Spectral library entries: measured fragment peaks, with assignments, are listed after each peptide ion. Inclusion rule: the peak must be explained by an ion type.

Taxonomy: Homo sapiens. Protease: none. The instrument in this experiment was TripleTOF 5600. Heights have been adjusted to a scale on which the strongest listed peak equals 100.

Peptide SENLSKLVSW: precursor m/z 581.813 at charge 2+
• 72.080 [22] immonium V
• 189.087 [81] a2
• 205.096 [100] y1
• 217.081 [81] b2
• 292.129 [60] y2
• 329.217 [23] internal-LSK
• 331.128 [22] b3
• 357.175 [15] internal-ENL
• 428.286 [24] internal-SKLV
• 632.376 [38] y5
• 719.410 [55] y6
• 772.424 [38] b7
• 871.501 [23] b8
• 940.509 [16] b9-18
• 946.543 [52] y8
• 958.522 [16] b9
• 1162.620 [31] precursor
Conf.: secure, 99%